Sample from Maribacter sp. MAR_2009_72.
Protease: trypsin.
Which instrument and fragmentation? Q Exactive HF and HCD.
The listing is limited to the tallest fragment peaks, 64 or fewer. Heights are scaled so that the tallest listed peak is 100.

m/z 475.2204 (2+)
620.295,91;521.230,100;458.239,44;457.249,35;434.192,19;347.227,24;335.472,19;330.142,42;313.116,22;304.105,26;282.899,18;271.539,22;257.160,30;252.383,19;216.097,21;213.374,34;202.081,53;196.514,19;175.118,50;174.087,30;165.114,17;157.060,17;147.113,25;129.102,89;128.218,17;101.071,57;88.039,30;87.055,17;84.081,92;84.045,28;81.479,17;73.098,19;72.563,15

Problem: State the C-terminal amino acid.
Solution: That is arginine (R).

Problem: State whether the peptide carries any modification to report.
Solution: The answer is no.

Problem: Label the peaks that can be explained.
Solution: y1 +R 175.118; y4 +SGD 434.192; y5 +S 521.230; y6 +V 620.295; b2 +NS 202.081; b3 +Q 330.142; b3-NH3 313.116; a1 87.055; a2 174.087; imm(Q-NH3) 84.045; imm(D) 88.039; imm(Q) 101.071

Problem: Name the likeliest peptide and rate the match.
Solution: NSQVSSGDR (0.99)

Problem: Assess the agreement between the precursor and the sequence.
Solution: Theory gives m/z 475.2203; the error is then +0.2 ppm.